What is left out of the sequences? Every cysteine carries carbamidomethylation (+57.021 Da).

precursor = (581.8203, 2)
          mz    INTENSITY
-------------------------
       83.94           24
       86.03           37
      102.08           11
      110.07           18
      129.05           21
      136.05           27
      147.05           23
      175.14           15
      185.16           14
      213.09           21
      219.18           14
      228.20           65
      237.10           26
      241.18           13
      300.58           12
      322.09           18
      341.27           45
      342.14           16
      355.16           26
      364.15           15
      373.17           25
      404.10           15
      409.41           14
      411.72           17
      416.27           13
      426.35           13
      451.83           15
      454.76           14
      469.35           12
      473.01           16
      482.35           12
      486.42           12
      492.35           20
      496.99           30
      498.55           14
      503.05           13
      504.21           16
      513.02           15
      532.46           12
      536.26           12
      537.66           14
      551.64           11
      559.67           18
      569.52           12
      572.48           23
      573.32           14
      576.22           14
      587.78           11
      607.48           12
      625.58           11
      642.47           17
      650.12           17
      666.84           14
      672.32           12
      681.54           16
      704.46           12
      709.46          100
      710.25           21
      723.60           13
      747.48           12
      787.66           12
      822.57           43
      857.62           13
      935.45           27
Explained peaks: immonium H (110.07); y(1) (175.14); b(2) (228.20); b(3) (341.27); a(4) (426.35); y(6) (709.46); y(7) (822.57); y(8) (935.45)
Interpretation: LNILPDQHGR (99%)
Formula: C50H83N17O15
Calculated monoisotopic mass: 1161.6255 Da
Precursor error: +0.5 ppm
Explained intensity: 26%
Backbone bonds with an ion: 4 of 9
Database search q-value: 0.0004
Protein match: Uncharacterized protein (TGME49_249690, A0A125YS66)
Neutral mass: 1161.626 Da
Order not fixed by the main ion series: L1-N2, P5-G9

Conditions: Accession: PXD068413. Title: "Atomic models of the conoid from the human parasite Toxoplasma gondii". Species: Toxoplasma gondii. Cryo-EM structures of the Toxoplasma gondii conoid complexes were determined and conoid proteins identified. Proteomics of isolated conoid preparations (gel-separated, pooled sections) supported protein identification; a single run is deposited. The protease here was trypsin. Mass spectrometer used: Orbitrap Eclipse. MS2 resolution: low (0.5 m/z tolerance).